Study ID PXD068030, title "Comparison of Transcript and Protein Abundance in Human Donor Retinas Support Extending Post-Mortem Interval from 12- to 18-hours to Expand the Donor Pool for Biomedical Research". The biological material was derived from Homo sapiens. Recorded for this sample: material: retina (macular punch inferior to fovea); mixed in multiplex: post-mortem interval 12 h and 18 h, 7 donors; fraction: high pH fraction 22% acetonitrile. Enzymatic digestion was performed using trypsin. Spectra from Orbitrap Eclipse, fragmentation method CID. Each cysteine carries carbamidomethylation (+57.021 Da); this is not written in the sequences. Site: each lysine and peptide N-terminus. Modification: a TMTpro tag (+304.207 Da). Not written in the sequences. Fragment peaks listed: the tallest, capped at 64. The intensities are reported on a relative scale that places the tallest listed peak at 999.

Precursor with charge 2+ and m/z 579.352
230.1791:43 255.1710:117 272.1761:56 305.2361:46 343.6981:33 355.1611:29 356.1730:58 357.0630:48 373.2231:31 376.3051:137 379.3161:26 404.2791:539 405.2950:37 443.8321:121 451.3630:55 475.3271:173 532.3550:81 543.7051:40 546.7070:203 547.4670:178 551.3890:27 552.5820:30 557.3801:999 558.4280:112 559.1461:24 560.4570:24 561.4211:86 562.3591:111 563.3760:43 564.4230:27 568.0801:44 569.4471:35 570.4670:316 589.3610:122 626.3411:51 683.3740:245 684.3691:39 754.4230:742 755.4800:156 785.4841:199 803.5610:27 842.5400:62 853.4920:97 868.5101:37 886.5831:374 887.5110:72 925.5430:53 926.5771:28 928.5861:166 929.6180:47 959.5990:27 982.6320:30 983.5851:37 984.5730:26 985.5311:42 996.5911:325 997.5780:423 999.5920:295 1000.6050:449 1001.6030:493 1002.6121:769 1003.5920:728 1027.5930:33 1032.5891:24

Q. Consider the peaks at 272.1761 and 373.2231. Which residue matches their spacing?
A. The match is threonine (T): gap 101.0470, residue mass 101.0477.

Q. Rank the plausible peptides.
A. {"VAGGPVTPR": "99%"}

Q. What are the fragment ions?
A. y2 at 272.1761, y3 at 373.2231, b1 at 404.2791, b2 at 475.3271, b3 at 532.3550, b4 at 589.3610, y6 at 626.3411, y7 at 683.3740, y7 13C at 684.3691, y8 at 754.4230, b6 at 785.4841, b7-18 at 868.5101, b8 at 983.5851, b8 13C at 984.5730

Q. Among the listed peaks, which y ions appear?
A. y2, y3, y6, y7 and y8.

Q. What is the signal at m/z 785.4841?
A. The peak at m/z 785.4841 is assigned to b6, which represents the first 6 residues (VAGGPV), charge 1+.

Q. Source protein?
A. Retinal rod rhodopsin-sensitive cGMP 3',5'-cyclic phosphodiesterase subunit gamma (PDE6G, P18545), residues 16 to 24.

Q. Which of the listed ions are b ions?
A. b1, b2, b3, b4, b6 and b8.